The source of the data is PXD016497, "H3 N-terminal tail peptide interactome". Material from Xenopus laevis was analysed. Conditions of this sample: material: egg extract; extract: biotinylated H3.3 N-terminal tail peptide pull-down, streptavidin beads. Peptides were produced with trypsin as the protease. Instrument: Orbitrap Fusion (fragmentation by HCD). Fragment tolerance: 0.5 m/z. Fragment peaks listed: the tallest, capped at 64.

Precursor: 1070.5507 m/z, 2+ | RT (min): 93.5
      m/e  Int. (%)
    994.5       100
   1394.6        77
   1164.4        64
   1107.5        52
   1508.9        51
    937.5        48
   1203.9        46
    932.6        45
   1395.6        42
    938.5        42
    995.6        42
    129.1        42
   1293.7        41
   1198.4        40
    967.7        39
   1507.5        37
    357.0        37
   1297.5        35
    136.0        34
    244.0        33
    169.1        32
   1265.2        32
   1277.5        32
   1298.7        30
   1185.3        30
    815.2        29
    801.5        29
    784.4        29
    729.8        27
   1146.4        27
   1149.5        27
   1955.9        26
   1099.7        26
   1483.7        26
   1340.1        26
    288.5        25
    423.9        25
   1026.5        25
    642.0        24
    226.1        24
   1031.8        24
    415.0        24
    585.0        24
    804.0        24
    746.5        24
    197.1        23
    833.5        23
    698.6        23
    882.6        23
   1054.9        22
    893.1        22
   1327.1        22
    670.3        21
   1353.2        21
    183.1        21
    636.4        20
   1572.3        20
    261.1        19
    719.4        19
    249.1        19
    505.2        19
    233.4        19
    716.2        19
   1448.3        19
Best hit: YLQDLLTEGLGPSYTNLSR
Confidence: very likely
Mods: none
Formula: C95H150N24O32
Theoretical neutral mass: 2139.0848 Da
Intensity explained: 31%
Cleavages seen: 8 of 18
Neutral mass: 2139.087 Da
Order not shown by the fragments: Y1-L2, Q3-L5, P12-R19
Peak identities: 937.5 (y8), 994.5 (y9), 1107.5 (y10), 1164.4 (y11), 1293.7 (y12), 1394.6 (y13), 1507.5 (y14), 932.6 (y17(2+)), 746.5 (b6), 249.1 (a2), 1146.4 (b10 or y11-18), 995.6 (y9 M+1), 1395.6 (y13 M+1)